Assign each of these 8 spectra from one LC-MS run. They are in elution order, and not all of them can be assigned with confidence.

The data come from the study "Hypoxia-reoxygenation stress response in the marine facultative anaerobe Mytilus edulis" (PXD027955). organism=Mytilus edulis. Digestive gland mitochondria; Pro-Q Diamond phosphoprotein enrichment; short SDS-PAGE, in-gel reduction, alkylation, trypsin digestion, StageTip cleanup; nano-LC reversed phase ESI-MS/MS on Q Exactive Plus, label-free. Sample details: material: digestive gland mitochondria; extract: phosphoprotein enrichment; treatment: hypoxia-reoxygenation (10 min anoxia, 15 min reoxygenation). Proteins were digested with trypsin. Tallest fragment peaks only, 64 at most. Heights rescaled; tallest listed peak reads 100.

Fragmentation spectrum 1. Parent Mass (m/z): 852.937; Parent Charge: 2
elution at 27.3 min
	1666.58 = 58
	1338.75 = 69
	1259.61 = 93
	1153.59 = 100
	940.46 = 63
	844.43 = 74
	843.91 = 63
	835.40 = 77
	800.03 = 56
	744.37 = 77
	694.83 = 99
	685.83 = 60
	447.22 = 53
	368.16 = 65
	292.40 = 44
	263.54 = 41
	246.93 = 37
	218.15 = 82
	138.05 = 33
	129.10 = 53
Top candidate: ETHALGRPGQPDEVAK
ID confidence: 0.80
Precursor neutral mass: 1703.859 Da
Assignments: 129.10 = y1-H2O, 218.15 = y2, 368.16 = b3, 685.83 = b13-H2O^2, 694.83 = b13^2, 744.37 = b14^2, 844.43 = precursor-NH3^2, 940.46 = y9, 1153.59 = y11, 1259.61 = b12

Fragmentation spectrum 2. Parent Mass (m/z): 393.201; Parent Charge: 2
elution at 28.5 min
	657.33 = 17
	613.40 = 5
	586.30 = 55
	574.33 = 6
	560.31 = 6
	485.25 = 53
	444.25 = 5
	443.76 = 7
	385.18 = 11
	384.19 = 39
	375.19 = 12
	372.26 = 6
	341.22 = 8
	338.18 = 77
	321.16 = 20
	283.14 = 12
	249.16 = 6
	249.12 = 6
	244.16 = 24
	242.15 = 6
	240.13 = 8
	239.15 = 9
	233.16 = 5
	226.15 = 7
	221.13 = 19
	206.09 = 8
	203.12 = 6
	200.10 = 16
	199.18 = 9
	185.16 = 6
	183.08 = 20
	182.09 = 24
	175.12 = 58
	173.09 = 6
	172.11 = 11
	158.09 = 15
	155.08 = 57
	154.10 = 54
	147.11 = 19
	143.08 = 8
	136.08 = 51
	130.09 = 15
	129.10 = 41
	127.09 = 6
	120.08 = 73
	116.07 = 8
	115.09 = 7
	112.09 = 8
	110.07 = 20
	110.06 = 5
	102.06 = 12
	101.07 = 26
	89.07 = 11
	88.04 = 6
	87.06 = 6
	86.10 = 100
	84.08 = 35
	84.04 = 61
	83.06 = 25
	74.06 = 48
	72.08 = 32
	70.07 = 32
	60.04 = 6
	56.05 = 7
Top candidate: unidentified
Precursor neutral mass: 784.387 Da

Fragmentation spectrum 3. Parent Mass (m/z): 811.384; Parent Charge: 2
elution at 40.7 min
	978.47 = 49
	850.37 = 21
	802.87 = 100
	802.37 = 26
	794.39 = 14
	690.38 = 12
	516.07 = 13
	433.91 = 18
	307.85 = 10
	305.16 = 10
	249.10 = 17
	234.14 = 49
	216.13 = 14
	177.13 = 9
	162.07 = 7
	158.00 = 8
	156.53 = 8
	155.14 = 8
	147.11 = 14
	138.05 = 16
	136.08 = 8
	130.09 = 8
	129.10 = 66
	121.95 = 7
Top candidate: no reliable match
Precursor neutral mass: 1620.753 Da

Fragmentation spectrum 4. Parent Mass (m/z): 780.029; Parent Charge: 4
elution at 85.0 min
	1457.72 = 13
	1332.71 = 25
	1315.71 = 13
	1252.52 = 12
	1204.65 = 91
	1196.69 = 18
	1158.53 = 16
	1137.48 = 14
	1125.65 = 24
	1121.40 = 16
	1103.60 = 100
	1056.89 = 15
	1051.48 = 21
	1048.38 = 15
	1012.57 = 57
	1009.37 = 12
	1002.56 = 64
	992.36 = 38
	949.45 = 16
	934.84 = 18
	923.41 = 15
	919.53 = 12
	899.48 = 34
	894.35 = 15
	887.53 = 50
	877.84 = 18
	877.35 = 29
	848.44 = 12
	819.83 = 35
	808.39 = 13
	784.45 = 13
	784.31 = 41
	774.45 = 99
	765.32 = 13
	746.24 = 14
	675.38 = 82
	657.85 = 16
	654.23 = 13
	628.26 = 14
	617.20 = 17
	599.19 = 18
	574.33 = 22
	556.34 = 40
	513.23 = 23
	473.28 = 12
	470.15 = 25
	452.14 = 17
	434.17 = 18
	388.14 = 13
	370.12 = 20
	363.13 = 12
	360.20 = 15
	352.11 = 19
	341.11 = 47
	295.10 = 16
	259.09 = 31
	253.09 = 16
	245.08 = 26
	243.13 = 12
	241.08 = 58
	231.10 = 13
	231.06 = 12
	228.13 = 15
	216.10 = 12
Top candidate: no confident match
Precursor neutral mass: 3116.087 Da

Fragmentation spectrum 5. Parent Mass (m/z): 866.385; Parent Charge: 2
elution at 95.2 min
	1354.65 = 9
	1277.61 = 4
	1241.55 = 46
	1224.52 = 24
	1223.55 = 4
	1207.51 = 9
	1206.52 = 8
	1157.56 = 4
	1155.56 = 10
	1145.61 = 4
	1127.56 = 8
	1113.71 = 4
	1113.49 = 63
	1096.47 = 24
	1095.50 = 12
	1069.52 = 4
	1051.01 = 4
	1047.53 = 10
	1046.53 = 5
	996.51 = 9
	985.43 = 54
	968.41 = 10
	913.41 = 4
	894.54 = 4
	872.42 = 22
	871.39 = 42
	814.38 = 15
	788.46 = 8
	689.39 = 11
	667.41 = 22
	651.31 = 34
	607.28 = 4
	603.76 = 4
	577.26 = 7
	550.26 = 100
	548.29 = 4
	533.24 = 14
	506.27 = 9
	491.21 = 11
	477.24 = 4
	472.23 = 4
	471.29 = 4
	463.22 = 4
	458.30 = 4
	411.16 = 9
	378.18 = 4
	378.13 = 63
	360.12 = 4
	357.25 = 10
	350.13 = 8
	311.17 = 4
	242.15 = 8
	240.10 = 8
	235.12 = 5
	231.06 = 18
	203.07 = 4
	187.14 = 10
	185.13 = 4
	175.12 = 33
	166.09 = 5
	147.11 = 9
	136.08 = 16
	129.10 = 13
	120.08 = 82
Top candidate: no reliable match
Precursor neutral mass: 1730.755 Da

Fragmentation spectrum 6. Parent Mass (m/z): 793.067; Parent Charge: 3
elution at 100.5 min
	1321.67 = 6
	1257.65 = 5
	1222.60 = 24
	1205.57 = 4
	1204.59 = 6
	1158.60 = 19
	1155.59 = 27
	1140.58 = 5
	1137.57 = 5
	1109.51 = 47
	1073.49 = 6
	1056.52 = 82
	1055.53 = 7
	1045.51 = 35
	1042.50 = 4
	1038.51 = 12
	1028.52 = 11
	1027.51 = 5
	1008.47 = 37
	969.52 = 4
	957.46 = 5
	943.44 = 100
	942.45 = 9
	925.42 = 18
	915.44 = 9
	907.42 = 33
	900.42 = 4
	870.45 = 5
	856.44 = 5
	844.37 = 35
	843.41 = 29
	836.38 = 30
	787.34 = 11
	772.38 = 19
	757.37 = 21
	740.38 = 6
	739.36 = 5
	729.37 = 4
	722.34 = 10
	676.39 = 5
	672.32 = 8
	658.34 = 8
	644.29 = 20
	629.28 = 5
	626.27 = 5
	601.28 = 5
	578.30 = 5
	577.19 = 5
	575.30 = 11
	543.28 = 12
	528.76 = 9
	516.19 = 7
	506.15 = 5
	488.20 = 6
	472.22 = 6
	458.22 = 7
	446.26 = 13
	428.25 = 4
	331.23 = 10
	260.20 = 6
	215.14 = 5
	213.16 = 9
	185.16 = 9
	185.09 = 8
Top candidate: none found
Precursor neutral mass: 2376.179 Da

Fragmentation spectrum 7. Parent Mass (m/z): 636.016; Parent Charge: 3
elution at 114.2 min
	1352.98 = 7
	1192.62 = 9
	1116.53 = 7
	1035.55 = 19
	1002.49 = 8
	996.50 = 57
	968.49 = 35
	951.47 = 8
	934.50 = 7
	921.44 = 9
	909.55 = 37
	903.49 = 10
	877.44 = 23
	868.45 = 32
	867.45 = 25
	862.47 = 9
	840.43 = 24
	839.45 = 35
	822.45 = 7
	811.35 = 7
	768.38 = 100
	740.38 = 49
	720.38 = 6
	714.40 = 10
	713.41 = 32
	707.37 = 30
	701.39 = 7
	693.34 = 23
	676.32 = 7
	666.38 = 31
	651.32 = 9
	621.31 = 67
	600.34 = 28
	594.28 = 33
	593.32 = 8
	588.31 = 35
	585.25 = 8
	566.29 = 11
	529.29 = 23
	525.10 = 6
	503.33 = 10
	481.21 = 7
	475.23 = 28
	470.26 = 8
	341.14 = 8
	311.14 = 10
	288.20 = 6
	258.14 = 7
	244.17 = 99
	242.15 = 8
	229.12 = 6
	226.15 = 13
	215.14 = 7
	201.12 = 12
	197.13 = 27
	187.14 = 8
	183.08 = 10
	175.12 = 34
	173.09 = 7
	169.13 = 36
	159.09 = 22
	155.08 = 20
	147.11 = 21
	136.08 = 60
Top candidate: RFGPYFVEPVIAGLDPK isolated at M+1
ID confidence: 0.90
Cleavages seen: 9 of 16
Precursor neutral mass: 1905.026 Da (M+1 peak)
Assignments: 136.08 = immonium Y, 147.11 = y1, 155.08 = int GP, 169.13 = int PV-CO, 197.13 = int PV, 201.12 = int VE-CO, 226.15 = y2-H2O, 229.12 = int VE, 242.15 = int IAG, 244.17 = y2, 529.29 = y5, 588.31 = b10-NH3^2, 593.32 = a5, 600.34 = y6, 621.31 = b5, 713.41 = y7, 740.38 = a6, 768.38 = b6, 839.45 = a7, 867.45 = b7, 868.45 = b7+i, 909.55 = y9, 968.49 = a8, 996.50 = b8, 1192.62 = b10

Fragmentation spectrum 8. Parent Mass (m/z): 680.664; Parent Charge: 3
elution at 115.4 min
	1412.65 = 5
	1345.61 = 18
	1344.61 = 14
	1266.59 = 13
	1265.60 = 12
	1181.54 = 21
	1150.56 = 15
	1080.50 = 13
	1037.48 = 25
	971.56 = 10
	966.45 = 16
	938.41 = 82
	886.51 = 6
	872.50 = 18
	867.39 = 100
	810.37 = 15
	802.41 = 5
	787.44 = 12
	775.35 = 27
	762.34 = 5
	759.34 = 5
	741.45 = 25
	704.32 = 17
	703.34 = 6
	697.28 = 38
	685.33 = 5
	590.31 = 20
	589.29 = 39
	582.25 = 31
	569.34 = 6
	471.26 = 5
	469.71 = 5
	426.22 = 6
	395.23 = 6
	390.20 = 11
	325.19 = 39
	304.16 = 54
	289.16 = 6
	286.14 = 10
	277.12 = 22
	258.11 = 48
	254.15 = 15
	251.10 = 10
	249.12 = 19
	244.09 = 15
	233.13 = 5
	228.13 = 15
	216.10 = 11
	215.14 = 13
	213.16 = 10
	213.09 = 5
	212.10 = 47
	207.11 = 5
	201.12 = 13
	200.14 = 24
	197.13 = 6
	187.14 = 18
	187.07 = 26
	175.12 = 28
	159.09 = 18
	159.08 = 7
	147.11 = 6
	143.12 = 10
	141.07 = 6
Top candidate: none found
Precursor neutral mass: 2038.970 Da
Some peaks fit a peptide that may have been co-isolated: ADALPNIYTNVGLDYDER (3+), giving 175.12 = y1, 187.07 = b2, 258.11 = b3, 304.16 = y2, 582.25 = y4, 697.28 = y5, 810.37 = y6, 867.39 = y7, 966.45 = y8, 1080.50 = y9, 1181.54 = y10, 1344.61 = y11